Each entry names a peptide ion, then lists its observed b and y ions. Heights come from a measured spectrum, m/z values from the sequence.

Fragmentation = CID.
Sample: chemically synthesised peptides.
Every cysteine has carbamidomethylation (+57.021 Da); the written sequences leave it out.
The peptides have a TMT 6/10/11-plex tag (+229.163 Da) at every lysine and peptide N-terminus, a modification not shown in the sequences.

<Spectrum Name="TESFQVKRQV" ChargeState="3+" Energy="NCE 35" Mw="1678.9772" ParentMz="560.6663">
<mzs>331.218 402.246 429.790 460.260 493.819 547.292 567.353 610.869 639.877 675.391 694.361 717.927 759.504 822.419 921.488</mzs>
<intensities>105 53 53 474 105 421 105 684 1000 368 368 105 53 263 53</intensities>
<label>"b1" "y3" "y5 2+" "b2" "y6 2+" "b3" "y7 2+" "y8 2+" "b7 2+" "y9 2+" "b4" "b8 2+" "y4" "b5" "b6"</label>
</Spectrum>

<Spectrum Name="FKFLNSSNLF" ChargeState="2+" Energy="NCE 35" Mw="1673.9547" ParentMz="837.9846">
<mzs>377.239 554.850 598.366 641.882 681.320 698.903 734.497 755.445 794.404 881.565 994.649 1108.692 1195.724 1282.756 1298.731 1396.799</mzs>
<intensities>20 90 120 130 70 1000 50 750 60 40 70 60 20 30 20 20</intensities>
<label>"b1" "b5 2+" "b6 2+" "b7 2+" "y6" "b8 2+" "b2" "b9 2+" "y7" "b3" "b4" "b5" "b6" "b7" "y9" "b8"</label>
</Spectrum>

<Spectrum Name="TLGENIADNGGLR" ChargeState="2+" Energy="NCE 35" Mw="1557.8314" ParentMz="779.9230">
<mzs>331.218 402.246 444.302 501.323 516.289 614.818 630.366 631.316 702.353 744.409 815.437 857.493 928.530 929.480 1043.557 1058.522 1115.544 1157.600 1214.621 1228.628 1271.643 1384.727</mzs>
<intensities>100 30 100 50 1000 20 160 80 110 150 50 150 110 190 840 40 210 40 20 150 40 70</intensities>
<label>"b1" "y4" "b2" "b3" "y5" "y12 2+" "b4" "y6" "y7" "b5" "y8" "b6" "b7" "y9" "b8" "y10" "y11" "b9" "b10" "y12" "b11" "b12"</label>
</Spectrum>

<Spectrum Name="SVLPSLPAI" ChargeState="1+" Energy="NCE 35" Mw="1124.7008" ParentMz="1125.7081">
<mzs>317.202 416.271 529.355 597.361 626.407 710.445 713.440 809.513 826.524 923.576 994.613</mzs>
<intensities>20 150 520 60 30 40 320 10 1000 30 150</intensities>
<label>"b1" "b2" "b3" "y6" "b4" "y7" "b5" "y8" "b6" "b7" "b8"</label>
</Spectrum>

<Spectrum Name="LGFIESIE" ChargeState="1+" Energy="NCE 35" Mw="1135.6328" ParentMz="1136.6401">
<mzs>343.254 400.276 547.344 660.428 789.471 794.393 876.503 989.587</mzs>
<intensities>40 100 410 410 890 10 1000 810</intensities>
<label>"b1" "b2" "b3" "b4" "b5" "y7" "b6" "b7"</label>
</Spectrum>